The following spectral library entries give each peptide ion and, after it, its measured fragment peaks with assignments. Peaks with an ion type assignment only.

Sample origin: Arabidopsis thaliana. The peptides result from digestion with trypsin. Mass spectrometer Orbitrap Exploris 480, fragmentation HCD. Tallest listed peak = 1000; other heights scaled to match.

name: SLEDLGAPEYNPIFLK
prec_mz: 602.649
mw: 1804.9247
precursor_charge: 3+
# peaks
120.081 <212> <imm(F)>
129.103 <218> <y(1)-18>
130.087 <89> <y(1)-17>
136.076 <743> <imm(Y)>
147.113 <292> <y(1)>
173.129 <1000> <a(2)>
183.150 <157> <PI-28 internal>
199.108 <220> <PE-28 internal>
201.124 <341> <b(2)>
211.145 <183> <PI internal>
212.104 <78> <NP internal>
227.103 <427> <PE internal>
260.198 <222> <y(2)>
286.140 <155> <DLG internal>
358.213 <225> <PIF internal>
390.166 <93> <PEY internal>
407.265 <235> <y(3)>
445.194 <136> <b(4)>
504.209 <126> <PEYN internal>
560.809 <213> <y(9)^2>
561.310 <218> <y(9)^2 13C>
597.290 <177> <b(6)-18>
615.304 <100> <b(6)>
617.403 <699> <y(5)>
686.339 <92> <b(7)>
731.447 <167> <y(6)>
894.507 <379> <y(7)>
1023.554 <164> <y(8)>
1120.603 <323> <y(9)>
END
How sure: 0.99

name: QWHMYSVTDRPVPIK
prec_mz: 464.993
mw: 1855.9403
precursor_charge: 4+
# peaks
129.103 <561> <y(1)-18>
130.087 <634> <y(1)-17>
136.076 <1000> <imm(Y)>
147.113 <660> <y(1)>
159.092 <72> <imm(W)>
159.113 <159> <SV-28 internal>
183.150 <131> <PI-28 internal>
187.108 <161> <SV internal>
211.145 <86> <PI internal>
260.198 <74> <y(2)>
297.136 <73> <b(2)-18>
357.251 <237> <y(3)>
373.183 <83> <TDR internal>
408.171 <101> <b(6)-18^2>
408.663 <106> <b(6)-17^2>
434.196 <174> <b(3)-18>
435.176 <516> <b(3)-17>
435.533 <77> <b(10)^3>
452.206 <122> <b(3)>
460.741 <75> <p-17^4>
463.278 <662> <y(8)^2>
512.812 <181> <y(9)^2>
556.330 <227> <y(10)^2>
565.235 <93> <b(4)-18>
566.220 <348> <b(4)-17>
637.862 <105> <y(11)^2>
644.287 <122> <b(10)-17^2>
729.282 <118> <b(5)-17>
741.853 <122> <b(12)-18^2>
742.349 <295> <b(12)-17^2>
816.317 <133> <b(6)-17>
925.551 <92> <y(8)>
END
How sure: 0.99

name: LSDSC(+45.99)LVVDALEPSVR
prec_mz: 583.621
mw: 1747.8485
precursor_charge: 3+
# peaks
173.129 <500> <a(2)>
175.119 <264> <y(1)>
185.129 <57> <AL internal>
187.072 <56> <DA internal>
201.124 <181> <b(2)>
215.103 <173> <VD internal>
215.140 <105> <LE-28 internal>
243.135 <88> <LE internal>
286.141 <55> <VDA internal>
350.121 <98> <SC(+45.99)L internal>
441.248 <98> <y(4)-17>
449.190 <65> <SC(+45.99)LV internal>
458.273 <1000> <y(4)>
534.171 <99> <b(5)-18>
552.179 <111> <b(5)>
569.305 <98> <y(5)-18>
587.316 <355> <y(5)>
665.267 <189> <b(6)>
700.400 <359> <y(6)>
764.332 <147> <b(7)>
771.439 <237> <y(7)>
886.464 <498> <y(8)>
985.539 <157> <y(9)>
END
How sure: 0.99